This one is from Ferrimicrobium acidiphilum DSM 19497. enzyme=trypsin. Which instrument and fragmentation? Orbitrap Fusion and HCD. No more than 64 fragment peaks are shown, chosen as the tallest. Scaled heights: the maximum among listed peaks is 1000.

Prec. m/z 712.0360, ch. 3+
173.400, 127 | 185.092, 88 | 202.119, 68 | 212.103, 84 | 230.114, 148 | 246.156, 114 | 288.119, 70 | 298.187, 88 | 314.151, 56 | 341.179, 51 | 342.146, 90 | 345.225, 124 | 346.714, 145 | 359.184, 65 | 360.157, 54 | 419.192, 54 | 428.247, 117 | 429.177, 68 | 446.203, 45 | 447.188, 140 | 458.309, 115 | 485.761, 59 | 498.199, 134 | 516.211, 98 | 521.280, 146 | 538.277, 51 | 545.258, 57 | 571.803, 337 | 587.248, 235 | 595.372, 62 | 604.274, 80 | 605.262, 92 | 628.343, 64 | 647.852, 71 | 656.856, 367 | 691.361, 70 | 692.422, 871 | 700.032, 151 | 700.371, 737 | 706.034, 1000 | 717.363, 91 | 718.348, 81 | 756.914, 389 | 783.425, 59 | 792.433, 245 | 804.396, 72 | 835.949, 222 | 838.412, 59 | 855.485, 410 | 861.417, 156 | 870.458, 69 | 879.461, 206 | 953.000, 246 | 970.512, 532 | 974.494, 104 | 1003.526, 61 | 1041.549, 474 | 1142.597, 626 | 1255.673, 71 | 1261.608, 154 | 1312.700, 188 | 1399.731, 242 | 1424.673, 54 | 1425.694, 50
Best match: QTFSSALSGLTAN(deam)YPHLVAR [high, 99%]
Monoisotopic mass: 2133.0855 Da; Cleavages seen: 18 of 19; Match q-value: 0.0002; Protein: PBP domain-containing protein (FEAC_05050, A0A0D8FYS0); Residues: 63-82; Neutral mass: 2133.086 Da; Order not fixed by the main ion series: A19-R20
Annotated peaks:
202.119,a2
212.103,b2-H2O
230.114,b2
246.156,y2
288.119,internal-TAN(deam)
298.187,y5++
345.225,y3
346.714,y6++
360.157,b3-NH3
428.247,y7++
446.203,b4-H2O
447.188,b4-NH3
458.309,y4
485.761,y8++
521.280,y9++
571.803,y10++
595.372,y5
604.274,b6-H2O
605.262,b6-NH3
628.343,y11++
647.852,y12-H2O++
656.856,y12++
691.361,y13-H2O++
692.422,y6
700.371,y13++
706.034,precursor-H2O+++
717.363,b7-H2O
718.348,b7-NH3
756.914,y14++
783.425,y15-H2O++
792.433,y15++
804.396,b8-H2O
835.949,y16++
855.485,y7
861.417,b9-H2O
870.458,y17-H2O++
879.461,y17++
953.000,y18++
970.512,y8
974.494,b10-H2O
1003.526,y19++
1041.549,y9
1142.597,y10
1255.673,y11
1261.608,b13-H2O
1312.700,y12
1399.731,y13
1424.673,b14-H2O